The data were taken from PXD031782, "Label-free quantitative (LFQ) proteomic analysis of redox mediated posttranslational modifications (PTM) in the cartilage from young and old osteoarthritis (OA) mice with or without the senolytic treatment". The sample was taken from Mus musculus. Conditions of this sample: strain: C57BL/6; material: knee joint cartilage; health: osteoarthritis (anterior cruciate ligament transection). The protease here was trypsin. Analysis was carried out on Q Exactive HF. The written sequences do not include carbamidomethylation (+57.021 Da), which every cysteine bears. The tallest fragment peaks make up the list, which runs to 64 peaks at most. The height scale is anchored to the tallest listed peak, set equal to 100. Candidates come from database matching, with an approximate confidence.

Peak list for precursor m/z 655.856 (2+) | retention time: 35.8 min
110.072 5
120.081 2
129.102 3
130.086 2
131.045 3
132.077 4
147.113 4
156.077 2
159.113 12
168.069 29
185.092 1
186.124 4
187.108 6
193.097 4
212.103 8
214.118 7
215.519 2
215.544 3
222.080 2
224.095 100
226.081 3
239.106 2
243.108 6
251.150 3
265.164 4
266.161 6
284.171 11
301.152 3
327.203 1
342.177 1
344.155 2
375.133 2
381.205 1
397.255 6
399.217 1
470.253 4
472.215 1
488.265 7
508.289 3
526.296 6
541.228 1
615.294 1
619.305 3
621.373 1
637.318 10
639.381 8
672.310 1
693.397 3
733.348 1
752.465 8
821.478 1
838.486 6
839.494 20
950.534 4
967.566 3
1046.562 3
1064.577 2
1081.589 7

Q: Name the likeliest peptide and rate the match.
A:
- (carb)-SVNQSLLELHK, good

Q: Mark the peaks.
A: 110.072 imm. H; 129.102 y1-H2O; 130.086 y1-NH3; 131.045 b1; 147.113 y1; 212.103 b2-H2O; 266.161 y2-H2O; 284.171 y2; 342.177 internal-VNQ; 344.155 b3; 397.255 y3; 472.215 b4; 508.289 y4-H2O; 526.296 y4; 541.228 b5-H2O; 621.373 y5-H2O; 639.381 y5; 752.465 y6; 821.478 y7-H2O; 839.494 y7; 950.534 y8-NH3; 967.566 y8; 1064.577 y9-NH3; 1081.589 y9

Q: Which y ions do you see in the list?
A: y1, y2, y3, y4, y5, y6, y7, y8 and y9.

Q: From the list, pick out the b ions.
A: b1, b3 and b4.

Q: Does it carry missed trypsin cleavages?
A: The peptide contains none.